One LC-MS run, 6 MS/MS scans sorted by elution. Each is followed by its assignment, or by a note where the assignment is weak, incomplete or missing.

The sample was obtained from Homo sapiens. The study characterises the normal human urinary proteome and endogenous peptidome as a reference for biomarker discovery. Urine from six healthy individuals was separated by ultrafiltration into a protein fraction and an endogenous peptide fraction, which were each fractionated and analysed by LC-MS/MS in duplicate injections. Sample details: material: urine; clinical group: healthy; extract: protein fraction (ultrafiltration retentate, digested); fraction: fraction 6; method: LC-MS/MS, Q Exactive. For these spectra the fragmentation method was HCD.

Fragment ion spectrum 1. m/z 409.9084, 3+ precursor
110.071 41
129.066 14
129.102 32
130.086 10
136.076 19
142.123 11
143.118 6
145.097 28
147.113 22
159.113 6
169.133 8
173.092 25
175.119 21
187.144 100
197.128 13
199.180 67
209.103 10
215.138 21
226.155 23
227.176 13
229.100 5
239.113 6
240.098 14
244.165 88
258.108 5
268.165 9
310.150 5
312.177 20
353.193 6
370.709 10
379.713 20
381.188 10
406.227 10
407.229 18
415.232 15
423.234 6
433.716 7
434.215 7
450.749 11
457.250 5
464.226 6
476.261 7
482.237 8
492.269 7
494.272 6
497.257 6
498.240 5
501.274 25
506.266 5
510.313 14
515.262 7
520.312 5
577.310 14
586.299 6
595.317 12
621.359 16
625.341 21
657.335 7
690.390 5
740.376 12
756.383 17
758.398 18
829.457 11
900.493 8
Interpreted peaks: y1+ +K at 147.11 | y2+ +P at 244.17 | y3+ +Y at 407.23 | y4+ +L at 520.31 | y5+ +T at 621.36 | y6++ +H at 379.71 | y7+ +A at 829.46 | y7++ at 415.23 | y8+ +A at 900.49 | y8++ at 450.75 | y9++ +T at 501.27 | b2+ +IL at 227.18 | y1-H2O+ at 129.10 | y1-NH3+ at 130.09 | y2-H2O+ at 226.16 | y6-H2O++ at 370.71 | y7-H2O++ at 406.23 | y9-H2O++ at 492.27 | b7-H2O+ at 690.39 | a2+ at 199.18 | internal-TA-CO at 145.10 | internal-TA at 173.09 | internal-LT-CO at 187.14 | internal-LT-H2O at 197.13 | internal-AH at 209.10 | internal-LT at 215.14 | internal-HT at 239.11 | internal-AHT at 310.15 | internal-TAAH at 381.19 | internal-AHTL at 423.23 | internal-HTLY at 515.26 | H immonium at 110.07 | Y immonium at 136.08
Proposed peptide: ILTAAHTLYPK
Confidence: 65%
Close rivals: ILTAAHTIYPK (prob. 35%)
These differ only by I and L, which have the same mass.
Precursor neutral mass: 1226.703 Da

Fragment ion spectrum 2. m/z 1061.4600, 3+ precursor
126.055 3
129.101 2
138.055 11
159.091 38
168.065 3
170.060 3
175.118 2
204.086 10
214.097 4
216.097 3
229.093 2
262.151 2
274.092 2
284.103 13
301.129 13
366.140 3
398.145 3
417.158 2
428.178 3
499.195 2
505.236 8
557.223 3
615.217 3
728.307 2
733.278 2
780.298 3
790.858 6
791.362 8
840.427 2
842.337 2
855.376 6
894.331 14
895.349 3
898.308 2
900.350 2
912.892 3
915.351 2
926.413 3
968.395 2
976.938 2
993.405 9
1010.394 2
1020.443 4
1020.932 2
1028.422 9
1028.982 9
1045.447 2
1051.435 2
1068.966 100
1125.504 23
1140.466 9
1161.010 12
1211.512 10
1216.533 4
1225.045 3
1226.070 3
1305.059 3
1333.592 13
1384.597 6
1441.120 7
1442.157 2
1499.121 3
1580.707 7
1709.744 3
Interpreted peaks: y1+ +R at 175.12 | y2+ +S at 262.15 | y4+ +EN at 505.24 | y6+ +C(cam)D at 780.30 | y7+ +N at 894.33 | y8+ +V at 993.41 | y9+ +F at 1140.47 | y10+ +A at 1211.51 | y14+ at 1580.71 | y14++ at 790.86 | y15+ +E at 1709.74 | y15++ at 855.38 | y16++ +D at 912.89 | y17++ +Q at 976.94 | y18++ +S at 1020.44 | y19++ +P at 1068.97 | y20++ +L at 1125.50 | y21++ +A at 1161.01 | y22++ +Q at 1225.05 | y23++ +C(cam) at 1305.06 | y24++ +G at 1333.59 | y26++ +NT at 1441.12 | b2+ +WN at 301.13 | b6+ at 733.28 | b9+ +QAL at 1045.45 | y17-NH3++ at 968.40 | y22-NH3++ at 1216.53 | b2-NH3+ at 284.10 | b3-NH3+ at 398.15 | b4-NH3+ at 499.20 | b8-NH3+ at 915.35 | b9-NH3+ at 1028.42 | internal-NT at 216.10 | internal-NN at 229.09 | internal-PSQD at 428.18 | W immonium at 159.09 | y14++ iso1 at 791.36
Proposed peptide: WNNTGC(cam)QALPSQDEGPSKAFVNC(cam)DENSR at M+1
Confidence: 90%
Elemental formula: C130H197N41O49S2 | Cleavages seen: 20 of 27 | Source protein: Polymeric immunoglobulin receptor (PIGR, P01833) | Position in protein: 498-525 | Taxon: Homo sapiens | Precursor neutral mass: 3181.358 Da (M+1 peak)

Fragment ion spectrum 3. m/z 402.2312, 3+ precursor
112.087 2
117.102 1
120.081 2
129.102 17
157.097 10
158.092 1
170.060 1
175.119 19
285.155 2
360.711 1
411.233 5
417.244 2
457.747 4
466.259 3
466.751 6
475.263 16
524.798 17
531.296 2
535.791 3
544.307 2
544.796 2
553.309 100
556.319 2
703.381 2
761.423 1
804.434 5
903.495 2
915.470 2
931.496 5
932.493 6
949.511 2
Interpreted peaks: y1+ +R at 175.12 | y3+ +LE at 417.24 | y5++ +FR at 360.71 | y6++ +T at 411.23 | y7+ +Q at 949.51 | y7++ at 475.26 | y8++ +V at 524.80 | y9++ +G at 553.31 | b2+ +VG at 157.10 | y1-NH3+ at 158.09 | y4-NH3+ at 556.32 | y5-NH3+ at 703.38 | y6-NH3+ at 804.43 | y7-NH3+ at 932.49 | y7-H2O++ at 466.26 | y7-NH3++ at 466.75 | y9-H2O++ at 544.31 | y9-NH3++ at 544.80 | a2+ at 129.10 | internal-GVQ at 285.16 | R-NH3 immonium at 112.09 | F immonium at 120.08
Proposed peptide: VGVQTFRLER
Confidence: 99%
Elemental formula: C53H89N17O15 | Cleavages seen: 7 of 9 | Precursor neutral mass: 1203.672 Da

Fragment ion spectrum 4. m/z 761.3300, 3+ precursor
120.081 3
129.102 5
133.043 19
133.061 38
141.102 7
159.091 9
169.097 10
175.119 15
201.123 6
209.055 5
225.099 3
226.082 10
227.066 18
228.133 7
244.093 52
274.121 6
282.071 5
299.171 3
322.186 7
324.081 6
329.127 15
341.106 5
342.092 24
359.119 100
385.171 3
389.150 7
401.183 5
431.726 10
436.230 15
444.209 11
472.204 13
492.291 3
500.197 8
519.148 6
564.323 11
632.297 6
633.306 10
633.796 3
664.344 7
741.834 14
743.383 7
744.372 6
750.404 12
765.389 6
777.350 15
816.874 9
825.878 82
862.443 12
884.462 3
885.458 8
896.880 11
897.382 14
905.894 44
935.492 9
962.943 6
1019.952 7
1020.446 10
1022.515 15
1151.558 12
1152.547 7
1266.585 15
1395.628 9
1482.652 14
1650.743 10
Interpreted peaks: y1+ +R at 175.12 | y2+ +F at 322.19 | y3+ +N at 436.23 | y4+ +K at 564.32 | y5+ +W at 750.40 | y7+ +GQ at 935.49 | y8+ +S at 1022.52 | y9+ +E at 1151.56 | y10+ +D at 1266.59 | y10++ at 633.80 | y11+ +E at 1395.63 | y12+ +S at 1482.65 | y12++ at 741.83 | y13++ +A at 777.35 | y14+ +P at 1650.74 | y14++ at 825.88 | y15++ +C(cam) at 905.89 | y17++ +DI at 1019.95 | b2+ +DQ at 244.09 | b3+ +D at 359.12 | b4+ +I at 472.20 | y14-H2O++ at 816.87 | y15-H2O++ at 896.88 | y15-NH3++ at 897.38 | b2-H2O+ at 226.08 | b2-NH3+ at 227.07 | b3-H2O+ at 341.11 | b3-NH3+ at 342.09 | a4+ at 444.21 | internal-PA-CO at 141.10 | internal-PA at 169.10 | internal-IC(cam) at 274.12 | internal-C(cam)PA at 329.13 | internal-PASE at 385.17 | internal-DIC(cam) at 389.15 | internal-PASED at 500.20 | F immonium at 120.08 | C(cam) immonium at 133.04 | W immonium at 159.09 | y17++ iso1 at 1020.45
Proposed peptide: DQDIC(cam)PASEDESGQWKNFR
Confidence: 99%
Elemental formula: C95H140N28O36S | Cleavages seen: 16 of 18 | Source protein: Glutamyl aminopeptidase (ENPEP, Q07075) | Position in protein: 74-92 | Taxon: Homo sapiens | Precursor neutral mass: 2280.968 Da

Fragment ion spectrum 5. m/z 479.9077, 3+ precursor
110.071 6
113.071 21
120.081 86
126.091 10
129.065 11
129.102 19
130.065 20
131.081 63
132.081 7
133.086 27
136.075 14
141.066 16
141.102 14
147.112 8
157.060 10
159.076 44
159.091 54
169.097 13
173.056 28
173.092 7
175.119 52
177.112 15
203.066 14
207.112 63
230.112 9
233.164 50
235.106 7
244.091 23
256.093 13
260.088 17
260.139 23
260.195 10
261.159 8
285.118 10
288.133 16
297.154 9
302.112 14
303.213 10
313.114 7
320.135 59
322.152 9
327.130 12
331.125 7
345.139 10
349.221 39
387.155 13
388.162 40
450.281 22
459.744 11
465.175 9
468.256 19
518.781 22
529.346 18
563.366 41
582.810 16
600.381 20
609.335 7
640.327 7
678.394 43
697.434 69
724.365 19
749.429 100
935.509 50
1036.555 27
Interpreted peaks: y1+ +R at 175.12 | y2+ +K at 303.21 | y3+ +F at 450.28 | y4+ +I at 563.37 | y5+ +D at 678.39 | y6+ +A at 749.43 | y7+ +W at 935.51 | y7++ at 468.26 | y8+ +T at 1036.56 | y8++ at 518.78 | y10++ +GA at 582.81 | y11++ +D at 640.33 | b2+ +AS at 159.08 | b4+ +DG at 331.13 | y7-NH3++ at 459.74 | b2-H2O+ at 141.07 | b3-H2O+ at 256.09 | b4-H2O+ at 313.11 | a2+ at 131.08 | internal-GA at 129.07 | internal-DG at 173.06 | internal-AT at 173.09 | internal-SD at 203.07 | internal-GAT at 230.11 | internal-IF-CO at 233.16 | internal-DGA at 244.09 | internal-SDG at 260.09 | internal-TW-CO at 260.14 | internal-IF at 261.16 | internal-TW at 288.13 | internal-DGAT at 345.14 | F immonium at 120.08 | W immonium at 159.09
Proposed peptide: ASDGATWADIFKR
Confidence: 99%
Elemental formula: C64H96N18O20 | Cleavages seen: 11 of 12 | Source protein: Putative phospholipase B-like 2 (PLBD2, Q8NHP8) | Position in protein: 356-368 | Taxon: Homo sapiens | Precursor neutral mass: 1436.701 Da

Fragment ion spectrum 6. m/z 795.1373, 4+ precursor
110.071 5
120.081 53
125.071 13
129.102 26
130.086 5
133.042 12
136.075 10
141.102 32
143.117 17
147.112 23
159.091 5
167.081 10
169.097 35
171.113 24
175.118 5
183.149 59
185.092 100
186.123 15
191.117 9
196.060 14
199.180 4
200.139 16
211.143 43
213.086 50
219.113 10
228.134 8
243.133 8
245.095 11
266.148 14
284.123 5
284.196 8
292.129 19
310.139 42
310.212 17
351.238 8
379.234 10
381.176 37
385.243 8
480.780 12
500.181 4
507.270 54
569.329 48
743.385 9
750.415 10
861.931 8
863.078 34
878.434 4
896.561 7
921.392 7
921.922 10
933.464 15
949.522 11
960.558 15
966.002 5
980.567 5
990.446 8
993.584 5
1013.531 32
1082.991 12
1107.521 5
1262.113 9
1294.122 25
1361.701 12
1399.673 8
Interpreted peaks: y1+ +K at 147.11 | y7+ at 750.42 | y9+ +PL at 960.56 | y9++ at 480.78 | y23++ at 1294.12 | y23+++ at 863.08 | b2+ +DP at 213.09 | b3+ +P at 310.14 | b4+ +A at 381.18 | y1-H2O+ at 129.10 | y1-NH3+ at 130.09 | y23-CH4SO++ at 1262.11 | b3-H2O+ at 292.13 | a2+ at 185.09 | internal-PPA at 266.15 | internal-PLV at 310.21 | internal-PAPL at 379.23 | H immonium at 110.07 | C(cam) immonium at 133.04 | W immonium at 159.09
Proposed peptide: DPPAPLPLVIWHGMGDSC(cam)C(cam)NPLSM(ox)GAIKK
Confidence: 90%
Elemental formula: C139H221N37O40S4 | Cleavages seen: 7 of 28 | Source protein: Palmitoyl-protein thioesterase 1 (PPT1, P50897) | Position in protein: 28-56 | Taxon: Homo sapiens | Precursor neutral mass: 3176.520 Da